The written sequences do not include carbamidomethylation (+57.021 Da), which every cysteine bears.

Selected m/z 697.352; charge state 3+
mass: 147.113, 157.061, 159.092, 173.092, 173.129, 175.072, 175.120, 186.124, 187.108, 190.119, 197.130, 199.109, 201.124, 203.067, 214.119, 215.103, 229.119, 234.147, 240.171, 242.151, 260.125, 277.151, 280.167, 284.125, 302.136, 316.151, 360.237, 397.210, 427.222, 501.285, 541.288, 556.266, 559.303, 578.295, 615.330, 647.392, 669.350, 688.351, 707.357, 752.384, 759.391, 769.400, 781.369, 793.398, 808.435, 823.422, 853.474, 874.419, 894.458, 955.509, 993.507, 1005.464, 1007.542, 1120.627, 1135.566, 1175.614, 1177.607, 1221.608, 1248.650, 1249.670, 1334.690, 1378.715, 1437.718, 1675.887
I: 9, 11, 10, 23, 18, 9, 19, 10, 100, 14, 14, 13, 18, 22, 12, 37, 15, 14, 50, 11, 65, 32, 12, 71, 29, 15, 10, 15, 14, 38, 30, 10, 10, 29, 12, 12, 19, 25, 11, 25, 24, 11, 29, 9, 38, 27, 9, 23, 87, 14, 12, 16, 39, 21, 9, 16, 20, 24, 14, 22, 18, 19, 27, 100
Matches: {"[+27.9949]-IHAEVPLSEMFGYATQLR": "35%"}
Precursor neutral mass: 2089.034 Da
Fragment matches: 175.120: y1, 578.295: b5, 808.435: y7, 955.509: y8, 1135.566: b10

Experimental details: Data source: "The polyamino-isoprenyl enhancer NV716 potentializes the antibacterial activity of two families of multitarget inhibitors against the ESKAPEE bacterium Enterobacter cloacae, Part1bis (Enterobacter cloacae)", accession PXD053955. Species sampled: Enterobacter cloacae. Sample conditions: strain: ATCC 23355; material: cell lysate; extract: streptavidin enrichment of click-labelled proteins. The proteins underwent trypsin digestion. The mass spectrometer used for acquisition was Q Exactive Plus. The software merged each recognised isotope cluster into one peak at charge 1.